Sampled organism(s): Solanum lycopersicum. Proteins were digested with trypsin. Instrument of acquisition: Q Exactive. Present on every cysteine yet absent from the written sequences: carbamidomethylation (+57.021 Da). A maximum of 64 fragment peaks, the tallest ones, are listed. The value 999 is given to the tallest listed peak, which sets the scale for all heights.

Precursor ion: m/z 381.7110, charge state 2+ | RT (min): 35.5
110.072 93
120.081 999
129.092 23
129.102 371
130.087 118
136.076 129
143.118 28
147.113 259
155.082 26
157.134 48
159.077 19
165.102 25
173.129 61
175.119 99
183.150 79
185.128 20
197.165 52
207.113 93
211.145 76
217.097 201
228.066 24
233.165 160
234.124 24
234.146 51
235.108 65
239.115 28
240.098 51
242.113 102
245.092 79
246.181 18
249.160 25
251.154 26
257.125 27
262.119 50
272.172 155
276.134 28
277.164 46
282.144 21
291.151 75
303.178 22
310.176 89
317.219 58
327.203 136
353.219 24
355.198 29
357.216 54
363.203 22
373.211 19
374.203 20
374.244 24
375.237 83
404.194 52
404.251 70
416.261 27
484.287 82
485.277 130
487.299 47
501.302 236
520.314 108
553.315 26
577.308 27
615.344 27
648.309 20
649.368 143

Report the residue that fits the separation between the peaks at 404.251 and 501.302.
The residue matching the gap of 97.051 is proline (P), residue mass 97.053.

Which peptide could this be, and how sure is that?
FNPSGIK (prob. 99%)

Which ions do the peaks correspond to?
120.081 immonium F, 129.102 y1-H2O, 130.087 y1-NH3, 147.113 y1, 234.124 a2, 242.113 int(PSG), 245.092 b2-NH3, 251.154 y5(2+), 262.119 b2, 317.219 y3, 355.198 int(PSGI), 404.251 y4, 501.302 y5, 615.344 y6

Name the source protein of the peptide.
phospholipid:diacylglycerol acyltransferase (A0A3Q7GUR5), residues 621 to 627 (shared; other genes: 1).